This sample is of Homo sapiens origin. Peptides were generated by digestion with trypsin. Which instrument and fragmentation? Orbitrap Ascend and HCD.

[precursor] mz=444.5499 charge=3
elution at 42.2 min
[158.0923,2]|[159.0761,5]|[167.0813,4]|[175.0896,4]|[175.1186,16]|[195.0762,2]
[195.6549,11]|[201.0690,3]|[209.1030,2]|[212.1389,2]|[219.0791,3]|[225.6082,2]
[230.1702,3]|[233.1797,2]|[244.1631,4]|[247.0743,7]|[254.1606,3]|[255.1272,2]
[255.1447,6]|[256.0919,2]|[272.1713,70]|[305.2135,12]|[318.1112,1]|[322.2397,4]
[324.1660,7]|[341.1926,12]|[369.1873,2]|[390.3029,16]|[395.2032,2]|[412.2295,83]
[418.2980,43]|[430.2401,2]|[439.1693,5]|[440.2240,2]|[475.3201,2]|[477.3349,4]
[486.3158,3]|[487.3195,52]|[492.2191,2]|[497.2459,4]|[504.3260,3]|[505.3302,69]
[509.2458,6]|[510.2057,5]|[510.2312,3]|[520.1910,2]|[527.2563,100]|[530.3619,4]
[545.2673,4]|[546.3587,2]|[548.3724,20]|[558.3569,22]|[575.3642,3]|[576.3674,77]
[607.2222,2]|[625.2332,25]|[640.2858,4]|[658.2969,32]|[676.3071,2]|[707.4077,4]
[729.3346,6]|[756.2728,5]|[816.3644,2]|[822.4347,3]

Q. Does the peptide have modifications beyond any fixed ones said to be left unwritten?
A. Yes, the following: a TMTpro tag on the N-terminus and phosphorylation on S7.

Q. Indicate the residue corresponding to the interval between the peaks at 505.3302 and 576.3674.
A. Gap: 71.0372 | Match: alanine (A) | Residue mass: 71.0371

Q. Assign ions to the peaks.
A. y1 (175.1186), y2 (272.1713), y3 (439.1693), y4 (510.2057), y5 (625.2332), y6 (756.2728), b1 (418.2980), b2 (505.3302), b3 (576.3674), b4 (707.4077), b5 (822.4347), y1-NH3 (158.0923), y2-H2O (254.1606), y2-NH3 (255.1447), y3-H3PO4 (341.1926), y4-H3PO4 (412.2295), y5-H3PO4 (527.2563), y5-H2O (607.2222), y6-H3PO4 (658.2969), y7-H3PO4 (729.3346), y8-H3PO4 (816.3644), b2-H2O (487.3195), b3-H2O (558.3569), a1 (390.3029), a2 (477.3349), a3 (548.3724), internal SA (159.0761), internal MD-CO (219.0791), internal MD (247.0743), internal AMD (318.1112), cleaved tag (305.2135)

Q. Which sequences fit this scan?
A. (tmtpro)-ISAMDAS(ph)PR 99%

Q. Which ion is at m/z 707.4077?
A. Identity of m/z 707.4077: b4 - the first 4 residues (ISAM), charge 1+.

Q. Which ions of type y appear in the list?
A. y1, y2, y3, y4, y5 and y6.

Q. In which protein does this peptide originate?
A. 1-phosphatidylinositol 3-phosphate 5-kinase (PIKFYVE, Q9Y2I7), residues 1538 to 1546.